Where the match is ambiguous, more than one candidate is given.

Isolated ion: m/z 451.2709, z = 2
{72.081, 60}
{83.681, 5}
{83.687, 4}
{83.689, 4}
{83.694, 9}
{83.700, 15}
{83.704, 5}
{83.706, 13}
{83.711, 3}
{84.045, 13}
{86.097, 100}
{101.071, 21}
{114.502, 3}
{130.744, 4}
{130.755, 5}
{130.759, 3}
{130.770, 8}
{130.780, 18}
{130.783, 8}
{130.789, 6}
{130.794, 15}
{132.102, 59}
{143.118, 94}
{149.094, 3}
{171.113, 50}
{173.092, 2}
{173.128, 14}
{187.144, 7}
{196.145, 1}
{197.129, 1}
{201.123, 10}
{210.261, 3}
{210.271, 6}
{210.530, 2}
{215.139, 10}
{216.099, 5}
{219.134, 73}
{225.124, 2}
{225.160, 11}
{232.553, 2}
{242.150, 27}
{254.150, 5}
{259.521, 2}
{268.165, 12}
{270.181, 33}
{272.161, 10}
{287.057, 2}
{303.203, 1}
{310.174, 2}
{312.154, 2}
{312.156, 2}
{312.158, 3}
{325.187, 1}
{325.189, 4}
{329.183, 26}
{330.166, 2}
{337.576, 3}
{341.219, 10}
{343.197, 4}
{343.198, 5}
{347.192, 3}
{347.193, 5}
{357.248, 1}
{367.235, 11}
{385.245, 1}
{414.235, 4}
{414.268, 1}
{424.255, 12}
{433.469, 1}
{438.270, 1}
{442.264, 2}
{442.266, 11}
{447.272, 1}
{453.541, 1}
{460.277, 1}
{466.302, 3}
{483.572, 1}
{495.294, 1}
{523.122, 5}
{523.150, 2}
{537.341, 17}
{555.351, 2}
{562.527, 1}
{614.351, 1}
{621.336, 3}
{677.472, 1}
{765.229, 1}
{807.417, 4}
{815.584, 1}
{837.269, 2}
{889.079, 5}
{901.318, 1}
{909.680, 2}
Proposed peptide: GLVATLQSL (confidence 98%)
Formula: C40H72N10O13; Calculated monoisotopic mass: 900.5280 Da; Mass error: -0.9 ppm; Protein match: Interferon alpha-inducible protein 6 (IFI6, P09912); Protein's organism: Homo sapiens; Measured neutral mass: 900.527 Da; Residues whose order the peaks leave open: G1-L2
Explained peaks: y1 at 132.102, y2 at 219.134, y3 at 347.193, y4 at 460.277, b2 at 171.113, b3 at 270.181, b4 at 341.219, b5 at 442.266, b6 at 555.351, y2-18 at 201.123, y3-18 at 329.183, y3-17 at 330.166, y6-18 at 614.351, b5-18 at 424.255, b6-18 at 537.341, a2 at 143.118, a5 at 414.268, int AT at 173.092, int TL-28 at 187.144, int TL-18 at 197.129, int TL at 215.139, int QS at 216.099, int LQ at 242.150, int VAT-18 at 254.150, int VAT at 272.161, int TLQ-18 at 325.187, int TLQ at 343.198, int LVAT at 385.245, int ATLQ at 414.235, immonium V at 72.081, immonium Q-17 at 84.045, immonium L/I at 86.097, immonium Q at 101.071

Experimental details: Species sampled: Homo sapiens. The sample: material: lung tumor tissue; clinical group: non-small cell lung carcinoma; extract: MHC class I immunoprecipitation (W6/32), eluted peptides. Measurement was carried out with no protease digestion. Analysis was carried out on orbitrap.